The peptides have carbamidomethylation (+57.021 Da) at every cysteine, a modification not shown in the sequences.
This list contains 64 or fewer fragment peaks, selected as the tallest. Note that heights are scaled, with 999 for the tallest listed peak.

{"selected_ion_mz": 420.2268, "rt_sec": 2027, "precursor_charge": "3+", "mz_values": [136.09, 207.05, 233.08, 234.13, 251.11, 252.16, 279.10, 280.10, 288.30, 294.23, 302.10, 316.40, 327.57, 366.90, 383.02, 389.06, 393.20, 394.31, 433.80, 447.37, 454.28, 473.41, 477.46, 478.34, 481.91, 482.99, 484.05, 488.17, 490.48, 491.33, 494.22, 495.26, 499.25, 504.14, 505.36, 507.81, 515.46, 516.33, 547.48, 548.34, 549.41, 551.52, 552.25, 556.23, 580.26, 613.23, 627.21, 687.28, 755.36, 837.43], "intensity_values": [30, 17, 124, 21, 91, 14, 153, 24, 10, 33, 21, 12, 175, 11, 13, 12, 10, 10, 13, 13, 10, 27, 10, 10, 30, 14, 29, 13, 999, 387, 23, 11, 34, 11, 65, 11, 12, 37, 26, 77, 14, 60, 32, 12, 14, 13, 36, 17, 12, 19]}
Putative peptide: YDPQK[Label:2H(4)]EAELR[Label:13C(6)]
Match confidence: good
PTMs: a SILAC label on K5 and a heavy SILAC label on R10; Molecular formula: C48[13C]6H81[2H]4N15O19; Matched intensity: 55%; Backbone bonds with an ion: 4 of 9; Protein's organism: Homo sapiens
Peak assignments:
- a2, 251.11
- b2, 279.10
- y2, 294.23
- y8³⁺, 327.57
- y8-H2O²⁺, 481.91
- y8²⁺, 490.48
- y4, 494.22
- y9²⁺, 548.34

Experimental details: Sample organism: Homo sapiens. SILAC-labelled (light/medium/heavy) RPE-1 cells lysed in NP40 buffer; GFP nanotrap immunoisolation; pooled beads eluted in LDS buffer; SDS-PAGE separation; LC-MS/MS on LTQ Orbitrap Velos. Sample details: strain: RPE-1; material: cell lysate; extract: GFP nanotrap immunoprecipitation; silac channels: GFP (light), GFP-SNX3 (medium), GFP-SNX12 (heavy). For digestion, trypsin was used. Precursors were fragmented using CID; instrument: LTQ Orbitrap Velos. Fragment m/z values are accurate only to about 0.5.